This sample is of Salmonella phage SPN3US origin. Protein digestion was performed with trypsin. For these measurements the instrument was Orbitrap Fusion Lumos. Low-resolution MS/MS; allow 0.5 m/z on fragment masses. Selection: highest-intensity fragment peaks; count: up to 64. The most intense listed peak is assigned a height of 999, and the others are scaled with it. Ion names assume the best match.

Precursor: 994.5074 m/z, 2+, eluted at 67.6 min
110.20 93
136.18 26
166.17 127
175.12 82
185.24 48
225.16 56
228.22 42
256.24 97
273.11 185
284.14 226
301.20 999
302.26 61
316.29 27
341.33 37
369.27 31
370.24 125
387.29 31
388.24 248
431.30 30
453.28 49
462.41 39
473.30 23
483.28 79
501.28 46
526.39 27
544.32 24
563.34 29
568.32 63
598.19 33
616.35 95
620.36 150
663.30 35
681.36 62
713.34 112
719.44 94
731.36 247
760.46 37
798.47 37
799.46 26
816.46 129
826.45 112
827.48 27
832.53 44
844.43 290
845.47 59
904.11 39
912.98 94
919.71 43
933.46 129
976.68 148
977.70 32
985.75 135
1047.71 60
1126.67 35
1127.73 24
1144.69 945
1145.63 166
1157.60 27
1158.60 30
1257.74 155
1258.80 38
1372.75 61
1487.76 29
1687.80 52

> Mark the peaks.
175.12 y1+, 462.41 y4+, 563.34 y5+, 620.36 y6+, 719.44 y7+, 832.53 y8+, 919.71 y9+, 976.68 y10+, 1047.71 y11+, 1144.69 y12+, 1257.74 y13+, 1372.75 y14+, 1487.76 y15+, 1687.80 y17+, 912.98 y18++, 301.20 b2+, 388.24 b3+, 501.28 b4+, 616.35 b5+, 731.36 b6+, 844.43 b7+, 1126.67 y12-H2O+, 904.11 y18-H2O++, 284.14 b2-NH3+, 370.24 b3-H2O+, 483.28 b4-H2O+, 598.19 b5-H2O+, 713.34 b6-H2O+, 826.45 b7-H2O+, 273.11 a2+, 473.30 a4+, 816.46 a7+, 985.75 parent-H2O++, 110.20 immonium H, 827.48 b7-H2O+ isotope, 845.47 b7+ isotope, 977.70 y10+ isotope, 1145.63 y12+ isotope, 1258.80 y13+ isotope

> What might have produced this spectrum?
YHSLDDLPAGSIVGTSSLR - 0.99

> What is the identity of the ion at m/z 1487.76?
Assignment for m/z 1487.76: y15+, i.e. the last 15 residues (DDLPAGSIVGTSSLR), charge 1+.

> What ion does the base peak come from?
The peak at m/z 301.20 comes from b2+, that is, the first 2 residues (YH), charge 1+.

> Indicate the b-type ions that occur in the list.
b2, b3, b4, b5, b6 and b7.